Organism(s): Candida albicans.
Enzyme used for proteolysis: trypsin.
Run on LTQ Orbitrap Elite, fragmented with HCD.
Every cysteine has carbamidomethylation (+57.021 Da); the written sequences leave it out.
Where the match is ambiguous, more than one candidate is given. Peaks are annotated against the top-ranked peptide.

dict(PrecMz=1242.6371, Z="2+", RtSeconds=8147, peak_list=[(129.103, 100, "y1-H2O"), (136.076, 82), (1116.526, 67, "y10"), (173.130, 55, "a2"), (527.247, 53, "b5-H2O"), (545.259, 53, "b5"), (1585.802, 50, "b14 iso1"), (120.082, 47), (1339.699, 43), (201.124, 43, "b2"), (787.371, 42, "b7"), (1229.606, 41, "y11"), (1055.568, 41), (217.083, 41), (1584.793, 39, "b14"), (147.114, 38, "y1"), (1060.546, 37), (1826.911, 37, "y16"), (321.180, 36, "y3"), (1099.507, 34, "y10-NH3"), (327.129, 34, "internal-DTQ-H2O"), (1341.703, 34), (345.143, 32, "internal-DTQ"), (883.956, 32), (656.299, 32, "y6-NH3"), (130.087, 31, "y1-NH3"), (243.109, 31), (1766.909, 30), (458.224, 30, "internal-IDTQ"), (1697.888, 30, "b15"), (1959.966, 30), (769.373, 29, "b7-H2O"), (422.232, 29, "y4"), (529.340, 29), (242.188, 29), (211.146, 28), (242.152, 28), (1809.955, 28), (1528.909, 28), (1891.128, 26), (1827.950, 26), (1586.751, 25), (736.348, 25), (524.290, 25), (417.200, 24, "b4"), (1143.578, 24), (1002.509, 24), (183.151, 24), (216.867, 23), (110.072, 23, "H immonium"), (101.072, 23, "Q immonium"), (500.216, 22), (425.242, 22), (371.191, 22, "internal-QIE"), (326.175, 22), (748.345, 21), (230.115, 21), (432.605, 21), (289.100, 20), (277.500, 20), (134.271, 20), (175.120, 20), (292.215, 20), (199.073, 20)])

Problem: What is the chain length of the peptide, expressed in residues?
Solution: Peptide length = 22 residues.

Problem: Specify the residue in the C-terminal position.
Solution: K, lysine.

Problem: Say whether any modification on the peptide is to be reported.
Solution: Negative.

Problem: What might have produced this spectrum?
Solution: SIDTQIEINQLIDTLNNHTSSK (99%)

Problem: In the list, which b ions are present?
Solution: b2, b4, b5, b7, b14 and b15.

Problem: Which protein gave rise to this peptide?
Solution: Uncharacterized protein (FOB64_005258, A0A8H6BUI6), residues 67 to 88.

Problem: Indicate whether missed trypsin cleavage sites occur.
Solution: No missed cleavages.

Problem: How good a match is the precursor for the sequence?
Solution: The expected m/z is 1242.6325, making the error +3.7 ppm.